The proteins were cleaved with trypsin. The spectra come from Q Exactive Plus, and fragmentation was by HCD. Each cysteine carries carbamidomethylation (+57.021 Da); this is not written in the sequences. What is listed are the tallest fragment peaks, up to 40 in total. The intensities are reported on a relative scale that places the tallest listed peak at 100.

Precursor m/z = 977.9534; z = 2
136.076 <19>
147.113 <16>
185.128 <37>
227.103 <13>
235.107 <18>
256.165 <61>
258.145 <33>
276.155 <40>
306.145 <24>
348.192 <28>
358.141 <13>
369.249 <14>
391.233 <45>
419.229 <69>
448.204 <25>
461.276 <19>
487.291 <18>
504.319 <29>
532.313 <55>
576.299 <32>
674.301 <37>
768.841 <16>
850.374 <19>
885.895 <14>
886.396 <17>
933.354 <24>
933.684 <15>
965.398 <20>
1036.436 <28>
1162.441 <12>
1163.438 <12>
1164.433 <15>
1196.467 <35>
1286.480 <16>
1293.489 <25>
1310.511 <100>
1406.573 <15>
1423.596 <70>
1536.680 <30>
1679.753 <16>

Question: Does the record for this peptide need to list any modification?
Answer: No modification to report.

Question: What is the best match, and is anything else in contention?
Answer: LAAYLINCACNDKGDEK
Estimated probability: 99%

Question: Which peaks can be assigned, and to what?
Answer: 136.076 [imm Y], 147.113 [y1], 185.128 [b2], 235.107 [int AY], 256.165 [b3], 258.145 [y2-H2O], 276.155 [y2], 306.145 [int AAY], 348.192 [int AYL], 391.233 [a4], 419.229 [b4], 448.204 [y4], 461.276 [int AYLI], 504.319 [a5], 532.313 [b5], 576.299 [y5], 674.301 [y6-NH3], 768.841 [y13++], 850.374 [y14++], 885.895 [y15++], 886.396 [y15++ 13C], 965.398 [y8], 1036.436 [y9], 1196.467 [y10], 1293.489 [y11-NH3], 1310.511 [y11], 1406.573 [y12-NH3], 1423.596 [y12], 1536.680 [y13], 1679.753 [b15]

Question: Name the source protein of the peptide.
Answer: Giardin subunit alpha-1 (P17063, Giardia intestinalis), residues 230 to 246 (other genes whose proteins hold it: 23).

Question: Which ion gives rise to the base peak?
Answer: Assignment for m/z 1310.511: y11, i.e. the last 11 residues (NCACNDKGDEK), charge 1+.